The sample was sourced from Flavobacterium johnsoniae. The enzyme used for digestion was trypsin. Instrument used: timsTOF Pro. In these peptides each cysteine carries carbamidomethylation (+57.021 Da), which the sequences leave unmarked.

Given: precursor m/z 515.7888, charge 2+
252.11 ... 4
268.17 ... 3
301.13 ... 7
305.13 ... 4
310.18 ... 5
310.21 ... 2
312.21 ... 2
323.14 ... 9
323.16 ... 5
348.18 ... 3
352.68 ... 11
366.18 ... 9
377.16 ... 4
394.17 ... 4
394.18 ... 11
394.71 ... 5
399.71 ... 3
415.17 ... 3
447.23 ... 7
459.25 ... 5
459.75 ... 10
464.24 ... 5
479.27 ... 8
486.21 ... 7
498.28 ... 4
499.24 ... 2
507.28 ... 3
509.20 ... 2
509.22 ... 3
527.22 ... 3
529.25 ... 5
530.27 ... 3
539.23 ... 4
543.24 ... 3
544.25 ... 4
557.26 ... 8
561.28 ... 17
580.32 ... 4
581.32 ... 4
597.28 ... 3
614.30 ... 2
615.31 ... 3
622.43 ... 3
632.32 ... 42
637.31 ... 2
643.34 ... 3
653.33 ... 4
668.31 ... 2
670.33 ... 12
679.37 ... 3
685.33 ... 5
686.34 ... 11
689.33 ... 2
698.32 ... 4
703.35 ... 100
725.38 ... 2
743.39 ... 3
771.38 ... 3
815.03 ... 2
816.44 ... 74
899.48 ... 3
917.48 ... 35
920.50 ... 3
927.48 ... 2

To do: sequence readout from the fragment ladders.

Precursor: m/z 515.7888; charge: 2+; neutral mass: 1029.563 Da.

The y-ion series, read from the C-terminus, with a start of 19.018 (water plus a proton):
y2 310.18: +291.16 = possibly K + Y
y3 447.23: +137.05 = H
y4 561.28: +114.05 = N
y5 632.32: +71.04 = A
y6 703.35: +71.03 = A
y7 816.44: +113.09 = L/I
y8 917.48: +101.04 = T
Gap between the last y ion and the whole peptide (MH+): 113.09 = L/I

The steps fix LTLAANH(291.16 Da), where a mass stands for residues that they leave open. Read L as L or I.

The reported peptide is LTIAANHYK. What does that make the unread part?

YK accounts for the 291.16 gap (calc. 291.158).
The whole peptide comes to 1029.561 Da, against 1029.563 measured.

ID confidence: almost certain, 99%
Marked peaks: 310.18: y2 +YK, 447.23: y3 +H, 561.28: y4 +N, 632.32: y5 +A, 703.35: y6 +A, 816.44: y7 +I, 917.48: y8 +T, 459.25: y8++, 544.25: y4-NH3, 310.21: b3-H2O, 507.28: parent-NH3++, 394.18: internal AANH, 415.17: internal NHY, 486.21: internal ANHY